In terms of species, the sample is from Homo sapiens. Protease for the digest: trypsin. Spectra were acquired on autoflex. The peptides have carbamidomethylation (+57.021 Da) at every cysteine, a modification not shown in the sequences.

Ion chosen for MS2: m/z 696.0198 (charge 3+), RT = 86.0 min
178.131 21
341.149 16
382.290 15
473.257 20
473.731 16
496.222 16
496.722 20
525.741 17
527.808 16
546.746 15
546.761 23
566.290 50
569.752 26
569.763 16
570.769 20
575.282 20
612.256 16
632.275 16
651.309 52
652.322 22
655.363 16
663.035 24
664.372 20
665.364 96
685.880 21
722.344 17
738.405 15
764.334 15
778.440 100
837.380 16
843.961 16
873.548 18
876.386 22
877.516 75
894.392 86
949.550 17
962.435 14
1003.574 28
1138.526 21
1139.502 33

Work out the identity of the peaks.
566.290 [y4] | 665.364 [y5] | 778.440 [y6] | 877.516 [y7] | 651.309 [b6] | 722.344 [b7] | 837.380 [b8] | 894.392 [b9] | 496.222 [b10^2] | 1138.526 [b11] | 569.763 [b11^2] | 876.386 [b9-H2O] | 496.722 [b10^2 isotope]

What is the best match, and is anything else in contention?
[-17.0265]-QSTTHLADGPFAVLVDYIR
Posterior probability: 99%

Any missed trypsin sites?
It has none.

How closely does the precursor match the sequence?
Against the calculated m/z of 696.0250, the error is -7.4 ppm.

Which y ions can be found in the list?
y4, y5, y6 and y7.